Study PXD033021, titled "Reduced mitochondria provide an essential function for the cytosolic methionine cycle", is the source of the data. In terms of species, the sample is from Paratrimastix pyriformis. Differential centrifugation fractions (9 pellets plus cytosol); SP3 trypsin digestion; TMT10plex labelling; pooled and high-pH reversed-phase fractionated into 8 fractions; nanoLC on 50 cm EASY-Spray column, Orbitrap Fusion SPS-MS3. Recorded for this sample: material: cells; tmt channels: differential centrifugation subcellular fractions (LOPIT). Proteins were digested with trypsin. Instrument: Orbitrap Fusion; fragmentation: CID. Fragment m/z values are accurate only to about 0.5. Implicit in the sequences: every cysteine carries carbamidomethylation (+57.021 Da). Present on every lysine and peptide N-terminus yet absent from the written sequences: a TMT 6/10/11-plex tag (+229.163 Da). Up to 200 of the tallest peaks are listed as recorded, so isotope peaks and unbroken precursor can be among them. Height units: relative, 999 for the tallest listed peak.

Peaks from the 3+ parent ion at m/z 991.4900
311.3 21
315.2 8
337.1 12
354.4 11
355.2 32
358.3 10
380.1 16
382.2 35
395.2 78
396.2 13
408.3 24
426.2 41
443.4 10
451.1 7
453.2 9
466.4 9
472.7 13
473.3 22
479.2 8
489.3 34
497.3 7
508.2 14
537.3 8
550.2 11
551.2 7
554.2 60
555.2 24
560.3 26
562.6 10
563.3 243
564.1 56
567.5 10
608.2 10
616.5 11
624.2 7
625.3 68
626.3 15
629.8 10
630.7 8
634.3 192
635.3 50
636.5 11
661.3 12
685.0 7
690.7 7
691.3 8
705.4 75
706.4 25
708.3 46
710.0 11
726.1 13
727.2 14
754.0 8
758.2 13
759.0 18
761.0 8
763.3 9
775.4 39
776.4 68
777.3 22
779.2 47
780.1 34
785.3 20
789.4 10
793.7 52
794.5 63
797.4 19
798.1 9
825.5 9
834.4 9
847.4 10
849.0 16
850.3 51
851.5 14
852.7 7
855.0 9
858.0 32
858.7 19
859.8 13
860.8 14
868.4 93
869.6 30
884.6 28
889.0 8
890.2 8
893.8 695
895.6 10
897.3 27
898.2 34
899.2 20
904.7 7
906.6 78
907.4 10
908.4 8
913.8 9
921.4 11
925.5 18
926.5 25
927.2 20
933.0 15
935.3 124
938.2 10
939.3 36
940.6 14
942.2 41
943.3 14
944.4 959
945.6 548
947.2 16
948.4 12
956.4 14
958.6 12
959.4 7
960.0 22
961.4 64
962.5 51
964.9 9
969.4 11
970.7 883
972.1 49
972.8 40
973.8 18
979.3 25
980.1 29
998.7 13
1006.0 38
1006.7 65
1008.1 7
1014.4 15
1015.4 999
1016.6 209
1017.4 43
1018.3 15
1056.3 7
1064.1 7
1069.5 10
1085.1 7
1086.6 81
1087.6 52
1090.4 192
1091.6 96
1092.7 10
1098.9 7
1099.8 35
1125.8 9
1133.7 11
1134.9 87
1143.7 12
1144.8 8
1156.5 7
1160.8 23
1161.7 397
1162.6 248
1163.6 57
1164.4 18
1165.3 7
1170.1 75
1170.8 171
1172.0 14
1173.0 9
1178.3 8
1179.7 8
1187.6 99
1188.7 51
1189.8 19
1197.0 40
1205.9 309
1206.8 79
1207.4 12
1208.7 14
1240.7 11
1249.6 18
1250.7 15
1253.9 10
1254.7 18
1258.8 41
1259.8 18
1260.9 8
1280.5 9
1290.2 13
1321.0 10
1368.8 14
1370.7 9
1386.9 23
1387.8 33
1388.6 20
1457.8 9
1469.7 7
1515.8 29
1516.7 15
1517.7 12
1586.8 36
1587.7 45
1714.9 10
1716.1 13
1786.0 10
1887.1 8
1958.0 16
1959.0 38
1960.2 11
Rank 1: QMATNWEAPQ(deam)QAQATAAPAAAAPAPAAH
Match confidence: low, 50%
Close rivals: QMATNWEAPQQ(deam)AQATAAPAAAAPAPAAH (very low, 15%); QMATNWEAPQQAQ(deam)ATAAPAAAAPAPAAH (very low, 15%); QMATN(deam)WEAPQQAQATAAPAAAAPAPAAH (very low, 5%); anything else (very low, 15%)
Too few site-determining ions to place the modification firmly.
Measured neutral mass: 2971.448 Da
Interpreted peaks (best match): 395.2 = y4 | 563.3 = y6 | 634.3 = y7 | 705.4 = y8 | 776.4 = y9 | 944.4 = y11 | 1015.4 = y12 | 1086.6 = y13 | 1187.6 = y14 | 906.6 = y20²⁺ | 942.2 = y21²⁺ | 489.3 = b2 | 560.3 = b3 | 775.4 = b5 | 961.4 = b6 | 1090.4 = b7 | 1161.7 = b8 | 1387.8 = b10 | 1515.8 = b11 | 1586.8 = b12 | 893.8 = b14²⁺ | 1134.9 = b20²⁺ | 1170.1 = b21²⁺ | 1205.9 = b22²⁺ | 926.5 = y11-H2O | 884.6 = b14-H2O²⁺ | 935.3 = b15-H2O²⁺ | 970.7 = b16-H2O²⁺ | 396.2 = y4+i | 564.1 = y6+i | 635.3 = y7+i | 706.4 = y8+i | 777.3 = y9+i | 945.6 = y11+i | 1087.6 = y13+i | 1091.6 = b7+i | 1162.6 = b8+i | 1188.7 = y14+i | 1516.7 = b11+i